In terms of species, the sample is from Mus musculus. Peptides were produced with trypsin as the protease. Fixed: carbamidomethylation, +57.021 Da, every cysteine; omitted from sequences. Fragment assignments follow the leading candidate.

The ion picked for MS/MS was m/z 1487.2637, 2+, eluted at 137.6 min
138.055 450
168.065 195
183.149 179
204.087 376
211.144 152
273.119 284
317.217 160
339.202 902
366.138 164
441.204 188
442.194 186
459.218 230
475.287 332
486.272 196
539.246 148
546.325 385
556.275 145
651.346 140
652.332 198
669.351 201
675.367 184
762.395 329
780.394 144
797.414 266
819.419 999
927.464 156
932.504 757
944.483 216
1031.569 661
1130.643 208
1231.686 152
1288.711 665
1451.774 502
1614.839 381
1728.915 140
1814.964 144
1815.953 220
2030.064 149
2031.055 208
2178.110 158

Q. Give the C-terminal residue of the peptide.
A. Lysine (K)

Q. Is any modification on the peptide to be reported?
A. No modifications to list.

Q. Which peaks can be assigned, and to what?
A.
mz,ion
183.149,int(PL-CO)
211.144,int(PL)
273.119,int(TGN)
317.217,y3
339.202,int(PLQ)
441.204,b5-H2O
442.194,b5-NH3
459.218,b5
475.287,y5
486.272,int(PLQF)
539.246,b6-NH3
546.325,y6
556.275,b6
651.346,b7-H2O
652.332,b7-NH3
669.351,b7
675.367,y7
762.395,y8
780.394,b8-NH3
797.414,b8
819.419,y9
927.464,b9-NH3
932.504,y10
944.483,b9
1031.569,y11
1130.643,y12
1231.686,y13
1288.711,y14
1451.774,y15
1614.839,y16
1814.964,y18
1815.953,y18+i
2030.064,y20
2031.055,y20+i

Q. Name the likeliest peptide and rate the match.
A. SVTGNPLQFSQSLYYGTVVLGSEAGTAVK
ID confidence: very strong